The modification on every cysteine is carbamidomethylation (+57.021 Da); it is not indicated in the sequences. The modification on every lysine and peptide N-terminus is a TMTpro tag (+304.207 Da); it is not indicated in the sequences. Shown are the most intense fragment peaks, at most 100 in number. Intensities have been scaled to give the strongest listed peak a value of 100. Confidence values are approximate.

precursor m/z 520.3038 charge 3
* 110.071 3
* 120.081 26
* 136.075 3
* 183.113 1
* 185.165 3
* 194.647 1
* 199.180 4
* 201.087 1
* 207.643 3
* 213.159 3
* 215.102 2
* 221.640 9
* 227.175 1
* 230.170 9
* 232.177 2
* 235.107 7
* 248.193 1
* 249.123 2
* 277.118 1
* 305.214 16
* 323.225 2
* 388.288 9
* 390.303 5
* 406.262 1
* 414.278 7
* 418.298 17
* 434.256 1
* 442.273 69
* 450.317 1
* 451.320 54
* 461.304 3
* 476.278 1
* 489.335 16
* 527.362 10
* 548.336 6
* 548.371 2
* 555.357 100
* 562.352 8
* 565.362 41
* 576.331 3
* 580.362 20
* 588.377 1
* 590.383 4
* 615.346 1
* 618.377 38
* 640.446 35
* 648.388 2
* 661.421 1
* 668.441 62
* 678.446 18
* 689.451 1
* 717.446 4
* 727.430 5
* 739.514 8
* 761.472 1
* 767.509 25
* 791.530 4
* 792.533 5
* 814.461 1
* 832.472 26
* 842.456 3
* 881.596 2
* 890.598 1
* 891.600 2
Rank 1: IAEVDFEK
Assignment confidence: very strong
Close rivals: none
Mods: only the fixed ones
Formula: C59[13C]14H117N11[15N]4O21
Error: -0.2 ppm
Cleavages seen: 7 of 7
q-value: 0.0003
Protein: DnaJ homolog subfamily C member 7 (Dnajc7, Q9QYI3)
Protein positions: 148-155
Precursor neutral mass: 1557.890 Da
Residues whose order the peaks leave open: none
Assigned peaks: {"451.32": "y1", "618.38": "b3", "120.08": "Imm-F", "832.47": "b5", "580.36": "y2", "418.30": "b1", "489.34": "b2", "305.21": "cleaved tag", "562.35": "y2-H2O", "390.30": "a1", "727.43": "y3", "590.38": "a3", "717.45": "b4", "842.46": "y4", "814.46": "b5-H2O", "689.45": "a4"}

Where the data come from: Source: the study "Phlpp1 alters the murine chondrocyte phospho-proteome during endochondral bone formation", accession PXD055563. Sample: Mus musculus. The sample: material: chondrocytes; extract: total protein (unenriched); fraction: 02. Digestion protease: trypsin. Analysis was carried out on Orbitrap Fusion Lumos.